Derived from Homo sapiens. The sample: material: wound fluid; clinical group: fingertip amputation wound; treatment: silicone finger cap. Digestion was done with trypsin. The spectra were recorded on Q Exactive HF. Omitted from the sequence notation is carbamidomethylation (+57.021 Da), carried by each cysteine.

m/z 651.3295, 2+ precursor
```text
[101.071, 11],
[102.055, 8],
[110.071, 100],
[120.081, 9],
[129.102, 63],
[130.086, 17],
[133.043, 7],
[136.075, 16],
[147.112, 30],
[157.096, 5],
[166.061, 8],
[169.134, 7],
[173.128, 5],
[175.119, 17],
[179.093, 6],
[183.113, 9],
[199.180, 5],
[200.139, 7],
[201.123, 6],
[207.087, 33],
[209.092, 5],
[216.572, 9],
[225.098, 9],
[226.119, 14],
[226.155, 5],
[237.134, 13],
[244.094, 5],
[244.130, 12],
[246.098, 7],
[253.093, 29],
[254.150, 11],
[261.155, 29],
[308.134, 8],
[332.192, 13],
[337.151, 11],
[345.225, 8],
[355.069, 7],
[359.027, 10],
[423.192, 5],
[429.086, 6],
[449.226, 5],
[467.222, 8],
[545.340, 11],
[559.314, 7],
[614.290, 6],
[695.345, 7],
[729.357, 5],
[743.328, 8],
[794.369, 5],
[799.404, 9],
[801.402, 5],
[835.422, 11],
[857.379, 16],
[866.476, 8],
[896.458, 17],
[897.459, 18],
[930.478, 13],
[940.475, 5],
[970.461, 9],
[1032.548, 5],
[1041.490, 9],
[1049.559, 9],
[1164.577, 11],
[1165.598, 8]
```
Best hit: HS[Formyl]TIFENLANK (likely) or [Formyl]-HSTIFENLANK (unlikely) or HST[Formyl]IFENLANK (unlikely)
Too few site-determining ions to place the modification firmly.
Assignments under the best match: 102.055 imm(E) | 110.071 imm(H) | 120.081 imm(F) | 129.102 y1-H2O | 130.086 y1-NH3 | 147.112 y1 | 225.098 a2 | 244.094 internal EN | 244.130 y2-NH3 | 253.093 b2 | 261.155 y2 | 332.192 y3 | 467.222 b4 | 559.314 y5 | 614.290 b5 | 743.328 b6 | 835.422 y7 | 857.379 b7 | 970.461 b8 | 1032.548 y9-NH3 | 1041.490 b9 | 1049.559 y9 | 1164.577 y10